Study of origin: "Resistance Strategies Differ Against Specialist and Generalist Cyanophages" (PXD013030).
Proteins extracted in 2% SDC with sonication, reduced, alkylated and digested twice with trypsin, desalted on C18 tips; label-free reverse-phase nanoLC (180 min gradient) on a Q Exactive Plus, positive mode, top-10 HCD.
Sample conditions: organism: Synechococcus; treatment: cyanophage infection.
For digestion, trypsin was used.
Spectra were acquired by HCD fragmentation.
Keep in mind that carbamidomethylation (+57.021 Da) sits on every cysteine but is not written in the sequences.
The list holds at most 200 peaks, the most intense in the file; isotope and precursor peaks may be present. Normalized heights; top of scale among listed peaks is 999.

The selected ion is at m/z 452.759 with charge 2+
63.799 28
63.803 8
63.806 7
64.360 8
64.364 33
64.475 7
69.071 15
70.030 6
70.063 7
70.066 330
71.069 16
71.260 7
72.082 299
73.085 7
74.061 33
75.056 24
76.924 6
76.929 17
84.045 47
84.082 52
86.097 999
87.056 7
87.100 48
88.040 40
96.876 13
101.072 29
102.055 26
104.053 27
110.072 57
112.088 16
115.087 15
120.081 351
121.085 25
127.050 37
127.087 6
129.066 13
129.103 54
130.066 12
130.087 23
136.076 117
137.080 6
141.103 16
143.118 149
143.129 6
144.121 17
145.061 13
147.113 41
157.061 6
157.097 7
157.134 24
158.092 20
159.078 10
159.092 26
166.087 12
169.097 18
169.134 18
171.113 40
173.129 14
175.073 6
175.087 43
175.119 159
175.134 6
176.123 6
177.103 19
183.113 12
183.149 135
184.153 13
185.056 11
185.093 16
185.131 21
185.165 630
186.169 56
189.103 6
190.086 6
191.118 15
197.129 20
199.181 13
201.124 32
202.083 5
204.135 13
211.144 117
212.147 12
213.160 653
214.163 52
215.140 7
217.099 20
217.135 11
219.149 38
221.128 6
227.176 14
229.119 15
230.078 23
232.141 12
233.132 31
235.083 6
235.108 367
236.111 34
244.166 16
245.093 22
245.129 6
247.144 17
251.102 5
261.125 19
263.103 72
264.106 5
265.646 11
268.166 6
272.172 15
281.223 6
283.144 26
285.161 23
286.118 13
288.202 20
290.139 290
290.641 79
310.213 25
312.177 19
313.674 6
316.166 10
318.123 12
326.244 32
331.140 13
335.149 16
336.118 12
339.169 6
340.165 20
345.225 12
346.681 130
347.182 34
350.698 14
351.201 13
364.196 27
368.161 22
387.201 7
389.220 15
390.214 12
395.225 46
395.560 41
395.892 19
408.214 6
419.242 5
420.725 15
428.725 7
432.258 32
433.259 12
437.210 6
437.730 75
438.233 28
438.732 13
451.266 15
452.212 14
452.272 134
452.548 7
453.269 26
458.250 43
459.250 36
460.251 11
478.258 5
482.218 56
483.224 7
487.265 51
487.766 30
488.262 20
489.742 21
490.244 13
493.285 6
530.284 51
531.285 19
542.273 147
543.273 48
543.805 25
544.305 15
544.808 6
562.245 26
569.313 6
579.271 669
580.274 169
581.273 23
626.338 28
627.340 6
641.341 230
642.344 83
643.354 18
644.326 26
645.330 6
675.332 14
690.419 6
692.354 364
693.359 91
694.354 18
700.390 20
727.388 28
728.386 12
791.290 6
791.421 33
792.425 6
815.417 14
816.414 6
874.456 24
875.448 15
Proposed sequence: LVLPFCR
Certainty: firm, 99%
Formula: C42H69N11O9S | Monoisotopic mass: 903.5000 Da | Bonds covered: 6 of 6 | Order taken from the database: none
Peak annotations: {"70.066": "Imm-P", "71.069": "Imm-P isotope", "72.082": "Imm-V", "73.085": "Imm-V isotope", "86.097": "Imm-L/I", "87.100": "Imm-L/I isotope", "112.088": "Imm-R-NH3", "120.081": "Imm-F", "121.085": "Imm-F isotope", "158.092": "y1-NH3", "175.119": "y1", "176.123": "y1 isotope", "183.149": "internal LP-CO", "184.153": "internal LP-CO isotope", "185.165": "a2", "186.169": "a2 isotope", "211.144": "internal LP", "212.147": "internal LP isotope", "213.160": "b2", "214.163": "b2 isotope", "217.135": "internal PF-CO", "245.129": "internal PF", "290.139": "y4^2+", "290.641": "y4^2+ isotope", "310.213": "internal VLP", "318.123": "y2-NH3", "326.244": "b3", "335.149": "y2", "346.681": "y5^2+", "347.182": "y5^2+ isotope", "482.218": "y3", "483.224": "y3 isotope", "562.245": "y4-NH3", "579.271": "y4", "580.274": "y4 isotope", "581.273": "y4 2nd isotope", "675.332": "y5-NH3", "692.354": "y5", "693.359": "y5 isotope", "791.421": "y6", "792.425": "y6 isotope"}